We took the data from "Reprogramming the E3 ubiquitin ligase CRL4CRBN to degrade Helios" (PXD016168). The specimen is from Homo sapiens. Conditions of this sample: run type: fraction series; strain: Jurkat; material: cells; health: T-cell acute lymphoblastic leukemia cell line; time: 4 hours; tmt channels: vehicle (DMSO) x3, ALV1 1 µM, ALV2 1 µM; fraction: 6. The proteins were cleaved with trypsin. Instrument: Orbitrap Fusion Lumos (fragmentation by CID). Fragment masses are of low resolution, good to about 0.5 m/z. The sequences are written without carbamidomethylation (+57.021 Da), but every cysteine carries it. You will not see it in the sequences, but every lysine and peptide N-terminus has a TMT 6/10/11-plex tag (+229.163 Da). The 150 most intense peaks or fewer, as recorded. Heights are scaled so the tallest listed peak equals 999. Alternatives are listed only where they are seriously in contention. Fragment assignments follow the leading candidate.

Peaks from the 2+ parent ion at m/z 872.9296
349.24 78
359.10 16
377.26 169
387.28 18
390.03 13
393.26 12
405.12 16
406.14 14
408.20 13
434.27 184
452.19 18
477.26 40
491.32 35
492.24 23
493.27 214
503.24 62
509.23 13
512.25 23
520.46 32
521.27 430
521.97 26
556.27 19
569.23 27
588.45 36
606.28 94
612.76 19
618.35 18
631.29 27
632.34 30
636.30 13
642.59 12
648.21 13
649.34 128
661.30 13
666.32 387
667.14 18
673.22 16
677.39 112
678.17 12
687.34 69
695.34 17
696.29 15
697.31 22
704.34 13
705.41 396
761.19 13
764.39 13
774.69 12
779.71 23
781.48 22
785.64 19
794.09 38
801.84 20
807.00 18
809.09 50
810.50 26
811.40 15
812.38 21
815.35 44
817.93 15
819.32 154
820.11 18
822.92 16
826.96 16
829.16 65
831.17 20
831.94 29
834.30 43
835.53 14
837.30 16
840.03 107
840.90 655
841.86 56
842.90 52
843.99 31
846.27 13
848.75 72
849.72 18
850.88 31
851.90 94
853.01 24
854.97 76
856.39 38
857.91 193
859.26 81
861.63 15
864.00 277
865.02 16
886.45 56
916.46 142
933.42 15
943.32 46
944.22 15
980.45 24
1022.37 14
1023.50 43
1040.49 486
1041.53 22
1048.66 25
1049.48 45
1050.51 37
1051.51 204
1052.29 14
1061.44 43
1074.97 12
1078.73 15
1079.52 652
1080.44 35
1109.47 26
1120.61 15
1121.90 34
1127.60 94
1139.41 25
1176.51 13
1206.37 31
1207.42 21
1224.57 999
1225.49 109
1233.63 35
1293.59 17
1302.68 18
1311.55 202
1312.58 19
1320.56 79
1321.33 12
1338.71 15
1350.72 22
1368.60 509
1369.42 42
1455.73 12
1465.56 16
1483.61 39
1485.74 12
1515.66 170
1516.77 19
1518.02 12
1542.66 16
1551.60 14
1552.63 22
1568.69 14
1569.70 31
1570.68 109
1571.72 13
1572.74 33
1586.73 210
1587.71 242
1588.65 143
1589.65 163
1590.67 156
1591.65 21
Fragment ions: 512.25 -> y(4), 569.23 -> y(5), 666.32 -> y(6), 886.45 -> y(8), 1040.49 -> y(10), 1127.60 -> y(11), 1224.57 -> y(12), 1311.55 -> y(13), 1368.60 -> y(14), 377.26 -> b(1), 434.27 -> b(2), 521.27 -> b(3), 705.41 -> b(5), 916.46 -> b(8), 1079.52 -> b(9), 1233.63 -> b(11), 1320.56 -> b(12), 1483.61 -> b(13), 1570.68 -> b(14), 649.34 -> y(6)-NH3, 812.38 -> y(7)-NH3, 1023.50 -> y(10)-NH3, 1109.47 -> y(11)-H2O, 503.24 -> b(3)-H2O, 687.34 -> b(5)-H2O, 1061.44 -> b(9)-H2O, 1552.63 -> b(14)-H2O, 349.24 -> a(1), 493.27 -> a(3), 677.39 -> a(5), 1051.51 -> a(9), 864.00 -> parent-H2O++, 667.14 -> y(6) iso1, 1041.53 -> y(10) iso1, 1080.44 -> b(9) iso1, 1225.49 -> y(12) iso1, 1312.58 -> y(13) iso1, 1369.42 -> y(14) iso1, 1571.72 -> b(14) iso1
Assignment: FGSPSPGGYPGSYSR
Confidence: confident
Close rivals: n/a
Mass error: +1.6 ppm
From protein: M-phase-specific PLK1-interacting protein (MPLKIP, Q8TAP9)
Neutral mass: 1743.845 Da
Order not fixed by the main ion series: P6-G7